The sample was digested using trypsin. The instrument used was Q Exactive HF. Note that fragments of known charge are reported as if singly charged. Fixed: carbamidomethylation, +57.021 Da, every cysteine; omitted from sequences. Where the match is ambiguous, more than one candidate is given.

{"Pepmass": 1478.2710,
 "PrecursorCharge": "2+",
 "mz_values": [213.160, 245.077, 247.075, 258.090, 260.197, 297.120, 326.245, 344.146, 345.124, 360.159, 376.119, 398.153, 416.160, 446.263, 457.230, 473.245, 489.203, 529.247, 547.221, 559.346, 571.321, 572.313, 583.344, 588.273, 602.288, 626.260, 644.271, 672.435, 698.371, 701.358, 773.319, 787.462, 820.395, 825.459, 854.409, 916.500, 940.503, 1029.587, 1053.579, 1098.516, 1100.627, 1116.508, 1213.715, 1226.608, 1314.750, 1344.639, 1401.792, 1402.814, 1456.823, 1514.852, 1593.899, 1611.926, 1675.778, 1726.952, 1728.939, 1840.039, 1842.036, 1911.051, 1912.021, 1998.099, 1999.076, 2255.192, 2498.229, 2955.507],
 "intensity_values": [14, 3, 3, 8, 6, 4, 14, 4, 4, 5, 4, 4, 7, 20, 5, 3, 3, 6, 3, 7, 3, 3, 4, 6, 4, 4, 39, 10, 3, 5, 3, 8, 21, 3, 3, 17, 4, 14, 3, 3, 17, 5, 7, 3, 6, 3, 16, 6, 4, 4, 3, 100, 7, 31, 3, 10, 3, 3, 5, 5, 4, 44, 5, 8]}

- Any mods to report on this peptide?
  None.

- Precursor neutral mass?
  Neutral mass = 2 × (m/z − 1.00728) = 2954.527 Da.

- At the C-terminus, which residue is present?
  K (lysine).

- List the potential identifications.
  VLLMDEPCSALDPISTLAIEDLIGELK (confident, 99%)

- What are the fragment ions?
  213.160	b2
245.077	internal DE
247.075	internal MD
258.090	internal PC
260.197	y2
326.245	b3
345.124	internal PCS
360.159	internal LMD
376.119	internal MDE
416.160	internal PCSA
446.263	y4
473.245	internal LLMD
489.203	internal LMDE
529.247	internal PCSAL
559.346	y5
572.313	b5
583.344	internal PISTLA
644.271	internal PCSALD
672.435	y6
701.358	b6
787.462	y7
916.500	y8
1029.587	y9
1100.627	y10
1116.508	b10
1213.715	y11
1314.750	y12
1344.639	b12
1401.792	y13
1514.852	y14
1593.899	y15-H2O
1611.926	y15
1726.952	y16
1840.039	y17
1911.051	y18
1998.099	y19
2255.192	y21